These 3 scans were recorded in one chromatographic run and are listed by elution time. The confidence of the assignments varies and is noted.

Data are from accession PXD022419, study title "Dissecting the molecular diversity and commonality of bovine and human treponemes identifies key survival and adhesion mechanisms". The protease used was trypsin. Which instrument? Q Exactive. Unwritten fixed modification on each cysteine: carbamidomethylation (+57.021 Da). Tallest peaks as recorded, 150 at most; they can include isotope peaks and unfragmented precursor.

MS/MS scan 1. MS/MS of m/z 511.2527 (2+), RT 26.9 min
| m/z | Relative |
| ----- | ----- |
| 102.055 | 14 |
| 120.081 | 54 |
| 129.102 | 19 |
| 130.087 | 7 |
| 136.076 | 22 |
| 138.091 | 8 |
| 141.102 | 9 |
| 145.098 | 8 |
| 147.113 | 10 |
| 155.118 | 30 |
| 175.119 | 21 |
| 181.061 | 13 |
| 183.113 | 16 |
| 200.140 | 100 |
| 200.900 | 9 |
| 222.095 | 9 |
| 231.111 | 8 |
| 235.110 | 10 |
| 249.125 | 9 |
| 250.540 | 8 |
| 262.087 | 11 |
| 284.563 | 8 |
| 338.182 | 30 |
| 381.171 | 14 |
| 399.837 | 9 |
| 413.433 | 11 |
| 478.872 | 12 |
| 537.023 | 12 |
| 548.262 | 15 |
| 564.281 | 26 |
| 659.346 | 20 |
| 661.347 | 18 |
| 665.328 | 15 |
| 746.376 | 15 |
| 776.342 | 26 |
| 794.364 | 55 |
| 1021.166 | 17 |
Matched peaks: none
Suggested sequence: no peptide assigned
Precursor neutral mass: 1020.491 Da

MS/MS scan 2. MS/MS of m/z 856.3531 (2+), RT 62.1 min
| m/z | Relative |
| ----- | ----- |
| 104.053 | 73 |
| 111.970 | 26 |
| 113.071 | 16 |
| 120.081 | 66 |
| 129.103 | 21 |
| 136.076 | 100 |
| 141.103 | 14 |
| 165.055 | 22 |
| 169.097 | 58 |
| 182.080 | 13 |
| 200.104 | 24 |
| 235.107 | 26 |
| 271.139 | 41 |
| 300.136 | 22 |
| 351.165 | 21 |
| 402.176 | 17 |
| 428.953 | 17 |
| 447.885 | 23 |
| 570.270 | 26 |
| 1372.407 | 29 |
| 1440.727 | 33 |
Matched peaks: 104.053 = M immonium; 136.076 = Y immonium; 141.103 = int. AP-CO; 169.097 = int. AP; 182.080 = y1; 200.104 = b2; 271.139 = b3; 300.136 = int. PAM; 351.165 = b4-NH3; 570.270 = b6
Suggested sequence: QAAPAMPSPDMGGMGMY, 0.90
Mods: none
Matched intensity: 57%
Cleavages seen: 4 of 16
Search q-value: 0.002
Precursor neutral mass: 1710.692 Da

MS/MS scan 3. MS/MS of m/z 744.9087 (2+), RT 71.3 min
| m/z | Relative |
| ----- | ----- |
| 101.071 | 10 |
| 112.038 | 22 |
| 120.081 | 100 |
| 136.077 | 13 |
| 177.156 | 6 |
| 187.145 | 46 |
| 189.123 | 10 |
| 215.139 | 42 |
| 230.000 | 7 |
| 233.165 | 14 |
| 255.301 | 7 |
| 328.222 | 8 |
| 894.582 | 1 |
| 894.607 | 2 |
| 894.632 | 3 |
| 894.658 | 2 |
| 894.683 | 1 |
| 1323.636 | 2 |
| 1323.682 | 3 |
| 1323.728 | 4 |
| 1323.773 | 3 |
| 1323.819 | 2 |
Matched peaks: 101.071 = Q immonium; 120.081 = F immonium; 187.145 = a2; 189.123 = y2; 215.139 = b2; 328.222 = b3
Suggested sequence: TILAIDNNAQVFLG, 0.55
Precursor neutral mass: 1487.803 Da